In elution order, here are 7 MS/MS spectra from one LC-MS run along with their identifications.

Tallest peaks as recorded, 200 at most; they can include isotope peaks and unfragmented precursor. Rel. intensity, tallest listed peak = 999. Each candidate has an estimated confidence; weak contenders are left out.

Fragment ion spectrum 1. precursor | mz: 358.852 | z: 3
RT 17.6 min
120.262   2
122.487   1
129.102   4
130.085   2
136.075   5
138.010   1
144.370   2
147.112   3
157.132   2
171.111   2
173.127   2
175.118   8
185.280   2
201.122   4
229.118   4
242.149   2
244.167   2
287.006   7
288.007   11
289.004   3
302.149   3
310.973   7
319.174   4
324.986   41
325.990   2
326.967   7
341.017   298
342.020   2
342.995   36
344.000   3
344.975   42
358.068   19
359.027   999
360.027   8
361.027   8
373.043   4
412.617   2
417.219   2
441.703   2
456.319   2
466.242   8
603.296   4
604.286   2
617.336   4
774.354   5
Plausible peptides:
1) LSVGNHFGSR as its M+1 isotope | good
Calculated mass: 1072.5414 Da; Share of listed intensity explained: 3%
Explained peaks: y1 (175.12), y4 (466.24), y7 (774.35), b2 (201.12), y5 (603.30), y3 (319.17), y5 2+ (302.15), b9-NH3 2+ (441.70), a2 (173.13)

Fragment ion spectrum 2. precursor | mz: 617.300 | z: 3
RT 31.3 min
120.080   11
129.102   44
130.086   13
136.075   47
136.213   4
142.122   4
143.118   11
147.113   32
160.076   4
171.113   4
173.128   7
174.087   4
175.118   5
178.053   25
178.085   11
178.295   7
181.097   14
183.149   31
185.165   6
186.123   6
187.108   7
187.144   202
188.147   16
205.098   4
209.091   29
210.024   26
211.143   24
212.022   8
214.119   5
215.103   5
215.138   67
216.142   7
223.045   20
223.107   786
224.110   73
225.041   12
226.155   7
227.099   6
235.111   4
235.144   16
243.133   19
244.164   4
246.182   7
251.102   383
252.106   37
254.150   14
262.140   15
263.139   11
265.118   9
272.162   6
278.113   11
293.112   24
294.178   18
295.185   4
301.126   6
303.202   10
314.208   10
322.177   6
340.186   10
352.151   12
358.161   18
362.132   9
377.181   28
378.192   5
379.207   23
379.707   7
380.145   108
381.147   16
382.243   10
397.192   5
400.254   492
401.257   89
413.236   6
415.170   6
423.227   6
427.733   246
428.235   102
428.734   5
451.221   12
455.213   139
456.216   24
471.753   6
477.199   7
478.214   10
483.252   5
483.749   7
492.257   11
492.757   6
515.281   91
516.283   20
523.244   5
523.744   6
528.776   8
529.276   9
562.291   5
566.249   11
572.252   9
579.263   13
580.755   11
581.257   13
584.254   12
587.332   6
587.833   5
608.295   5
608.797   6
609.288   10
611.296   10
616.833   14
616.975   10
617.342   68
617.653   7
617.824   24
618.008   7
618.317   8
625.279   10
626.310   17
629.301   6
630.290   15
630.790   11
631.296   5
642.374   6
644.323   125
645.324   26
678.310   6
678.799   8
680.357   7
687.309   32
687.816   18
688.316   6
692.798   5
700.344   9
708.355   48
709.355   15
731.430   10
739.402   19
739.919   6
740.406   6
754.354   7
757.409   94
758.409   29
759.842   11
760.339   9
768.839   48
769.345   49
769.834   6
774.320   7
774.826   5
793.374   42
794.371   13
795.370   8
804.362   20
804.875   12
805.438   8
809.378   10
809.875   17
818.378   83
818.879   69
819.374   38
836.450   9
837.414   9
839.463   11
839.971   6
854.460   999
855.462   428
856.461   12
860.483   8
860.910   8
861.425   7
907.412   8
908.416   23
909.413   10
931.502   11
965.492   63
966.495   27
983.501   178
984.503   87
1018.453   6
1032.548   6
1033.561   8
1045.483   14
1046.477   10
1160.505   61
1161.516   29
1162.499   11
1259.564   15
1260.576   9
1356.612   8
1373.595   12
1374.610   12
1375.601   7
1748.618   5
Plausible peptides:
1) TIVYNVN[Deamidated]HDTITSEDK | good
Calculated mass: 1848.8741 Da; Share of listed intensity explained: 16%
Explained peaks: a2 (187.14), y14 2+ (818.38), y14 2+ 13C (818.88), b2 (215.14), y10 (1160.51), y13 2+ 13C (769.35), y13 2+ (768.84), imm. Y (136.08), y1-H2O (129.10), y14 2+ 13C2 (819.37), y1 (147.11), y12 2+ (687.31), y10 13C (1161.52), y8 (908.42), y12 2+ 13C (687.82), y14-NH3 2+ (809.88), a2 13C (188.15), y11 2+ (630.29), y11 (1259.56), y2 (262.14), y9 (1045.48), y1-NH3 (130.09), y10 2+ 13C (581.26), y5 (579.26), y12 (1373.60), y12 13C (1374.61), y10 2+ (580.76), y13-H2O 2+ (759.84), y11 2+ 13C (630.79), y8 13C (909.41), y4 (478.21), y14-H2O 2+ (809.38), b3 (314.21), y9 13C (1046.48), parent-H2O 3+ (611.30), y11 13C (1260.58), y10-NH3 2+ (572.25), y13-H2O 2+ 13C (760.34), y12-NH3 2+ (678.80), b2 13C (216.14), y12-H2O 2+ (678.31), y9 2+ 13C (523.74), y12 2+ 13C2 (688.32), y9 2+ (523.24), y11 2+ 13C2 (631.30)

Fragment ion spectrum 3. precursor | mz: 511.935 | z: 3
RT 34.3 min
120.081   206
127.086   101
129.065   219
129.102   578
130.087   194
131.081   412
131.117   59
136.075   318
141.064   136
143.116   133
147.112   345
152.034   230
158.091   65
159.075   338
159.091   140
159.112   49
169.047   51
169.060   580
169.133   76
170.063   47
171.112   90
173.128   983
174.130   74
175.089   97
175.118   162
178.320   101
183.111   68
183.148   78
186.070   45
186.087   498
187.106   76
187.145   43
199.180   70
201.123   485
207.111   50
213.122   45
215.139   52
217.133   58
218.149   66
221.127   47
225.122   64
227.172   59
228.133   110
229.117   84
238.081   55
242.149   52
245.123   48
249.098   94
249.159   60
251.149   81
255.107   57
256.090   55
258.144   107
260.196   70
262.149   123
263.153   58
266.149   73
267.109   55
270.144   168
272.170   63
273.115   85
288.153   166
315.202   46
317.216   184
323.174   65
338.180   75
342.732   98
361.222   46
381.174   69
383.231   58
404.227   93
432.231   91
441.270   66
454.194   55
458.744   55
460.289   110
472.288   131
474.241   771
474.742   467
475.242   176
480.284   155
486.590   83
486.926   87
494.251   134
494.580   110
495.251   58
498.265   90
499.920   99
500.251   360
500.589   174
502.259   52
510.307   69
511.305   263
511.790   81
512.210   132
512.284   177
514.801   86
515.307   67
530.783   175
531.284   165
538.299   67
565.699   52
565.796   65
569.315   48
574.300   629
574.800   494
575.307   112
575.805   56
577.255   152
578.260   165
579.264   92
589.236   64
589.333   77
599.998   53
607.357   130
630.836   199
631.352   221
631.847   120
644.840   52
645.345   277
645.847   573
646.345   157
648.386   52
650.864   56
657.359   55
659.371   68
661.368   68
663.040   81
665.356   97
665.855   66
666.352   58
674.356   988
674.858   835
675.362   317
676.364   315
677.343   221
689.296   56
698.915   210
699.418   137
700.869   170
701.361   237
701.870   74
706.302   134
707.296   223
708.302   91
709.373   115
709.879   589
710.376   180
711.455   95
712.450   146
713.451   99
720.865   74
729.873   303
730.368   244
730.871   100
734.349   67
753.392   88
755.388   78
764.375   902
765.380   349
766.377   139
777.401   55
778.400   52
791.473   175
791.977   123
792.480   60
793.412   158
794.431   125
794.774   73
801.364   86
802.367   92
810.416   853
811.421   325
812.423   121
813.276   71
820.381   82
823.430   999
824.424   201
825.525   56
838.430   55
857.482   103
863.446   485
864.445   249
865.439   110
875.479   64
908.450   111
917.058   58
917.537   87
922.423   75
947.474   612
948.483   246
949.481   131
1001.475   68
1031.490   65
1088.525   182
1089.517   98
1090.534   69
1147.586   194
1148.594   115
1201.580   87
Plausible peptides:
1) GQSLSIHGC[Carbamidomethyl]IYGIK as its M+1 isotope | firm
Calculated mass: 1531.7817 Da; Share of listed intensity explained: 38%
Explained peaks: y12 2+ (674.36), y7 (810.42), y12 2+ 13C (674.86), y8 2+ (474.24), y10 2+ (574.30), y8 (947.47), b2-NH3 (169.06), y1-H2O (129.10), b2 (186.09), y10 2+ 13C (574.80), y8 2+ 13C (474.74), y1 (147.11), y7 13C (811.42), imm. Y (136.08), y12 2+ 13C2 (675.36), y13-NH3 2+ (729.87), y8 13C (948.48), y13-NH3 2+ 13C (730.37), y11 2+ (630.84), y10 (1147.59), y1-NH3 (130.09), y3 (317.22), y8 2+ 13C2 (475.24), y9 2+ (530.78), int. SLS-H2O (270.14), int. SLS (288.15), y9 2+ 13C (531.28), y4 (480.28), y8 13C2 (949.48), y7 13C2 (812.42), y10 13C (1148.59), y10 2+ 13C2 (575.31), y13-NH3 2+ 13C2 (730.87), y12-H2O 2+ (665.36), y6 (753.39), b3 (273.12), b9-H2O (922.42), int. SIH (338.18), y2 (260.20), y12-H2O 2+ 13C (665.86), a2 (158.09), y12-H2O 2+ 13C2 (666.35), b3-H2O (255.11), y10 2+ 13C3 (575.81), b3-NH3 (256.09), y3 2+ (159.11), a3 (245.12), b2-NH3 13C (170.06)

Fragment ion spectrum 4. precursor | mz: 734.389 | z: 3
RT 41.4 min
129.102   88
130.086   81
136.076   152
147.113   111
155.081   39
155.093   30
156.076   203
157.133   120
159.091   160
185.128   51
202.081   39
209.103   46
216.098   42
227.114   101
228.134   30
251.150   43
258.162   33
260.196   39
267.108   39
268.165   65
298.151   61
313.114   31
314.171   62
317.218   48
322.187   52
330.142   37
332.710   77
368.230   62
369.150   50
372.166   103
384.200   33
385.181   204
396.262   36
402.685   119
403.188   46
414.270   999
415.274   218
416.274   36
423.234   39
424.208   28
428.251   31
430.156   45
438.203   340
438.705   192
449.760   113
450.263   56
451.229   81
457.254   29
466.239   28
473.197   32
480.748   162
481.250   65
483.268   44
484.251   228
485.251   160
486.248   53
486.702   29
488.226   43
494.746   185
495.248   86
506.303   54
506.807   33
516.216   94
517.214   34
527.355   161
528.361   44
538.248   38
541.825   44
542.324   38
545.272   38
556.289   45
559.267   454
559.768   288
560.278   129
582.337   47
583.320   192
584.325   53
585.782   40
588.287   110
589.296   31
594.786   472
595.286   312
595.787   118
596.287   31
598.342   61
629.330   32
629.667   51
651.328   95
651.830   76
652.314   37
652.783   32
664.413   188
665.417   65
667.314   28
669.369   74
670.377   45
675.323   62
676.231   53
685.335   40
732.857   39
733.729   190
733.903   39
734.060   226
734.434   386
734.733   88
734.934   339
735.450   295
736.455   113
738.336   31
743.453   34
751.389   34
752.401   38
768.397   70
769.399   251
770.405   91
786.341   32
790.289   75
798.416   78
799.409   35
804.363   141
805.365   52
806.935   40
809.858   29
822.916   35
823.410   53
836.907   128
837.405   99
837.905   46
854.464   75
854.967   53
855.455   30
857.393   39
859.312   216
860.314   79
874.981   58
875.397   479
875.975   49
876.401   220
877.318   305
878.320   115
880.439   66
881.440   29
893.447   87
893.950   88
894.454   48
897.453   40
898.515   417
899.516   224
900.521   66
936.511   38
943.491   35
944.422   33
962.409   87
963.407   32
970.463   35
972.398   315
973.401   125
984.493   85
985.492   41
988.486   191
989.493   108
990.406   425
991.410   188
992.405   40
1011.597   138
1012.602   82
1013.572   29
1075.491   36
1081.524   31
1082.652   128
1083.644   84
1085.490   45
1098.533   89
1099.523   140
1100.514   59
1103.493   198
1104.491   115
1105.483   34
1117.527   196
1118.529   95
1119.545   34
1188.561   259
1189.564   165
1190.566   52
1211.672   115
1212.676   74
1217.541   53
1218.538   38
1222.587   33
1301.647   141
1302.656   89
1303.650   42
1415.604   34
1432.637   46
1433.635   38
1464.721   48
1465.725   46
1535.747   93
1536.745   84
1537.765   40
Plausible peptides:
1) ALEHHSEAIEALYAHIPGLK as its M+2 isotope | firm
Calculated mass: 2198.1484 Da; Share of listed intensity explained: 54%
Explained peaks: y4 (414.27), b8 (875.40), b11 2+ (594.79), b10 2+ (559.27), y8 (898.52), b8 2+ (438.20), b11 2+ 13C (595.29), b10 2+ 13C (559.77), b11 (1188.56), y8 13C (899.52), b8 13C (876.40), y4 13C (415.27), b10 (1117.53), b8 2+ 13C (438.71), b9 (988.49), y6 (664.41), b9 2+ (494.75), b11 13C (1189.56), y5 (527.36), int. LYAH (485.25), imm. Y (136.08), b7 (804.36), b12 (1301.65), b10-H2O (1099.52), y9 (1011.60), b15 2+ (836.91), a2 (157.13), b7 2+ (402.69), b11 2+ 13C2 (595.79), y11 (1211.67), y8 2+ (449.76), y1 (147.11), b5 (588.29), b9 13C (989.49), int. YAH (372.17), b15 2+ 13C (837.41), b10 13C (1118.53), b12 2+ (651.33), b14 (1535.75), b12 13C (1302.66), b16 2+ 13C (893.95), y1-H2O (129.10), b16 2+ (893.45), b9 2+ 13C (495.25), b14 13C (1536.75), y9 13C (1012.60), y1-NH3 (130.09), b4 (451.23), y6 2+ (332.71), b12 2+ 13C (651.83), y11 13C (1212.68), y8 13C2 (900.52), y6 13C (665.42), int. IPG (268.17), b6 (675.32), b3 (314.17), y7 2+ (368.23), y8 2+ 13C (450.26), y9 2+ (506.30), int. AHI (322.19), b11 13C2 (1190.57), b7 13C (805.37), b2 (185.13), b16 2+ 13C2 (894.45), y3 (317.22), b13 (1464.72), b7 2+ 13C (403.19), b15 2+ 13C2 (837.91), int. AH (209.10), b13 13C (1465.73), y10 2+ (541.83), y5 13C (528.36), int. HI (251.15), b12 13C2 (1303.65), b11-H2O 2+ (585.78), a4 (423.23), int. PG (155.08), y2 (260.20), int. EH (267.11), b8-H2O (857.39), y10 2+ 13C (542.32), y4 13C2 (416.27), y4-H2O (396.26), y17 2+ (943.49), y9 2+ 13C (506.81), b11 2+ 13C3 (596.29), b5 13C (589.30)

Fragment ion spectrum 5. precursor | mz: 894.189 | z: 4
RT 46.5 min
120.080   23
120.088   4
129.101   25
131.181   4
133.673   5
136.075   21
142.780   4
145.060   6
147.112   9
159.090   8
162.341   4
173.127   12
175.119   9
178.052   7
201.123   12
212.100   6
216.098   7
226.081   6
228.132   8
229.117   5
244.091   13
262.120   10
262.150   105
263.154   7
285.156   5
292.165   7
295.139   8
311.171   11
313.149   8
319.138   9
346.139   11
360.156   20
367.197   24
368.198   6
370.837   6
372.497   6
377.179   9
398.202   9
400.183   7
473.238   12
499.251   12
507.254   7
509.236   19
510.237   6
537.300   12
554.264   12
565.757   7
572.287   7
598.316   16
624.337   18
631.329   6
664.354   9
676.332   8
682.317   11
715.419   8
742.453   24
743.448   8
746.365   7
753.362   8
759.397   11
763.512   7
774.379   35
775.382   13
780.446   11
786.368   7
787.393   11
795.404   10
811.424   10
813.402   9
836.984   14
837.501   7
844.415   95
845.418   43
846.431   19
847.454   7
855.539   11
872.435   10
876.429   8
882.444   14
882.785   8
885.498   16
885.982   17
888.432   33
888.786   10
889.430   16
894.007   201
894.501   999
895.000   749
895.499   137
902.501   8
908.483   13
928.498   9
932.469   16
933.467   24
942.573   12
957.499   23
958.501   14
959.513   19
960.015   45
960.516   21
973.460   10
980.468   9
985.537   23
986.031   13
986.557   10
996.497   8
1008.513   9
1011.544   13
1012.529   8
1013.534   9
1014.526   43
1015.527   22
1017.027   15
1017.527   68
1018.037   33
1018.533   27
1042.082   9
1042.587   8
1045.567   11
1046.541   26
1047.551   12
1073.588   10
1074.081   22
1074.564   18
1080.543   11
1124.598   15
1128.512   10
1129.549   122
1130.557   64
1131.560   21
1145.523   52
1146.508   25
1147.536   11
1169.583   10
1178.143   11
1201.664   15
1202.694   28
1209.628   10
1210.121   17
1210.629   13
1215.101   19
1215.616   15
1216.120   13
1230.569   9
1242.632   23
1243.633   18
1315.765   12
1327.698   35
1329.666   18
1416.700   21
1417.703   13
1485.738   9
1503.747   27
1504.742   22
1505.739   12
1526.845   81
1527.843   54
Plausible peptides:
1) GDYKPNVNEQPGSASVVQSISSSLN[Deamidated]GIGYSGIGYK | firm
Calculated mass: 3572.7271 Da; Share of listed intensity explained: 22%
Explained peaks: y11 (1129.55), y8 (844.42), y11 13C (1130.56), b10 (1145.52), y8 13C (845.42), y10 (1014.53), b7 (774.38), b8 (888.43), y15 (1503.75), y1-H2O (129.10), y3 (367.20), y9 (957.50), y12 (1242.63), y10 13C (1015.53), y15 13C (1504.74), imm. Y (136.08), y14 (1416.70), y11 13C2 (1131.56), y25 2+ (1215.10), b9 2+ (509.24), y6 (624.34), y13 (1329.67), y12 13C (1243.63), b8 13C (889.43), y9 13C (958.50), b7 13C (775.38), y14 13C (1417.70), y10-NH3 2+ (499.25), y5 (537.30), y15 13C2 (1505.74), int. PNV (311.17), int. PNVNEQ (682.32), y7 (787.39), b10-NH3 (1128.51), y15-H2O (1485.74), y1 (147.11), int. PGSA (313.15), y10-H2O (996.50), int. GIG (228.13), int. GSA (216.10), int. PGSAS (400.18), y2-H2O (292.17), y3 13C (368.20), a2 (145.06)

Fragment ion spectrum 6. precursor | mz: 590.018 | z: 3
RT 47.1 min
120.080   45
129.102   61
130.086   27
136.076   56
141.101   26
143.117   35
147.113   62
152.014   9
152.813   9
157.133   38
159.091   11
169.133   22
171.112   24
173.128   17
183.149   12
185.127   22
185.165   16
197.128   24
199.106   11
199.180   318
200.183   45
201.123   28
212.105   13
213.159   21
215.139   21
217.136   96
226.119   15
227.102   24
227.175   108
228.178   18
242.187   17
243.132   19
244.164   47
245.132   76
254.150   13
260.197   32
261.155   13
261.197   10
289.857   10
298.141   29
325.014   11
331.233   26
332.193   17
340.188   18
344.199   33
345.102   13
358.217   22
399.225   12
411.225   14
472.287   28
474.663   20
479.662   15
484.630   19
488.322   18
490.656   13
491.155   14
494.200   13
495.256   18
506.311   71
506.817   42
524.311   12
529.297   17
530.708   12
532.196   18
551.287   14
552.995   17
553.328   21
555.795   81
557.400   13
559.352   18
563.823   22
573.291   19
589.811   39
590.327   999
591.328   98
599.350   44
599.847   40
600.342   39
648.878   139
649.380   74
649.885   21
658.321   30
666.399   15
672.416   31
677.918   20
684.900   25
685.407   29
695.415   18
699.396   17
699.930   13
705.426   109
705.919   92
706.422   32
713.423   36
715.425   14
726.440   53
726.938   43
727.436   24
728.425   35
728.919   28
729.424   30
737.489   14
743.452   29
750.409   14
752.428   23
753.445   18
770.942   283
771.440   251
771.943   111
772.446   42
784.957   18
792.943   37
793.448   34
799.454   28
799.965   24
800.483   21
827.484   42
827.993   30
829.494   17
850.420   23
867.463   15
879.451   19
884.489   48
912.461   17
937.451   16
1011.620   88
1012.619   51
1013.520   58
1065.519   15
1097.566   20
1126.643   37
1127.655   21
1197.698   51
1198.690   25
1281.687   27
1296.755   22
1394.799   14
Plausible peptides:
1) LIMLVADPNKDIIAIK as its M+1 isotope | firm
Calculated mass: 1766.0376 Da; Share of listed intensity explained: 46%
Explained peaks: a2 (199.18), y14 2+ (770.94), y14 2+ 13C (771.44), y12 2+ (648.88), y14 2+ 13C2 (771.94), y13 2+ (705.43), b2 (227.18), int. IM-CO (217.14), y9 (1011.62), int. IM (245.13), y12 2+ 13C (649.38), y9 2+ (506.31), y1 (147.11), y1-H2O (129.10), y11 (1197.70), y9 13C (1012.62), a2 13C (200.18), y11 2+ (599.35), y15 2+ (827.48), y14 2+ 13C3 (772.45), y9 2+ 13C (506.82), y11 2+ 13C (599.85), int. IA-CO (157.13), y10 (1126.64), int. VA-CO (143.12), int. MLV (344.20), y2 (260.20), y6 (672.42), y15 2+ 13C (827.99), y1-NH3 (130.09), y3 (331.23), int. VA (171.11), b3 (358.22), int. IA (185.13), y12 (1296.76), y10 2+ (563.82), y10 13C (1127.66), int. LV (213.16), y12 2+ 13C2 (649.89), b2 13C (228.18), y2-H2O (242.19), int. LV-CO (185.17), y5 (557.40), int. LVAD (399.23)

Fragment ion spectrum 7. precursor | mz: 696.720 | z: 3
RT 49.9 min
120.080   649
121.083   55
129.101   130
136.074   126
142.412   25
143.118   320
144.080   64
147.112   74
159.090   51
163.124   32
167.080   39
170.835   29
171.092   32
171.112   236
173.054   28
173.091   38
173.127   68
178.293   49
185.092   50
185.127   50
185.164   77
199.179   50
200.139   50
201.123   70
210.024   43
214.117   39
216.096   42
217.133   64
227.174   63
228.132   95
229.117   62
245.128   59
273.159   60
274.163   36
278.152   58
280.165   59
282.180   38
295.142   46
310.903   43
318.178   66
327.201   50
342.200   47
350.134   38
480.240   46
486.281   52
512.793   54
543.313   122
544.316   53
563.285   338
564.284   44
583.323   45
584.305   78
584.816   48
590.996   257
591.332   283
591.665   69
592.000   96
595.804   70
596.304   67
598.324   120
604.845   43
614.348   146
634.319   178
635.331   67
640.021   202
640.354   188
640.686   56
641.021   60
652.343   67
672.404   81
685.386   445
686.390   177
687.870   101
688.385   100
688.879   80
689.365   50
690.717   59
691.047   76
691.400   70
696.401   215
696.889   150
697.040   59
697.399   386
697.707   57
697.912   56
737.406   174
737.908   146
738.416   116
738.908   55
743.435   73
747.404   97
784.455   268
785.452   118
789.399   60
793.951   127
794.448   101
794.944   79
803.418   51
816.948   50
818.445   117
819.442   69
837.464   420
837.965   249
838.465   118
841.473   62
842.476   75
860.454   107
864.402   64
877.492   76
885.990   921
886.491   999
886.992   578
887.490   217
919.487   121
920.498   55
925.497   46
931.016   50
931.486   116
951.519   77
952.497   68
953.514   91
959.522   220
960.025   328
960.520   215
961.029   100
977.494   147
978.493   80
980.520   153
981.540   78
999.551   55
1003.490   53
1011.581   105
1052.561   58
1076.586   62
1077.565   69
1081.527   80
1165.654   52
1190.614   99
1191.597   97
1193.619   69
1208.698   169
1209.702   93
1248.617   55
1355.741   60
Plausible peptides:
1) KEGFSDISLVNLVAAPEGIK as its M+1 isotope | good
Calculated mass: 2086.1310 Da; Share of listed intensity explained: 22%
Explained peaks: imm. F (120.08), y7 (685.39), y8 (784.46), y7 13C (686.39), b14 2+ (737.41), b9 (977.49), y6 (614.35), b14 2+ 13C (737.91), y1-H2O (129.10), y5 (543.31), y8 13C (785.45), b14 2+ 13C2 (738.42), y10 (1011.58), b11 (1190.61), y17 3+ 13C (592.00), b9 13C (978.49), parent-NH3 3+ 13C (691.05), y1 (147.11), b11 2+ (595.80), y17 3+ (591.67), b12 2+ (652.34), b11 2+ 13C (596.30), b8 (864.40), parent-NH3 3+ (690.72), imm. F 13C (121.08), y5 13C (544.32), int. LVN (327.20), b9-H2O 2+ (480.24), int. FSD (350.13)

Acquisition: Proteins were cut into peptides with trypsin. Setup: LTQ Orbitrap Elite, HCD.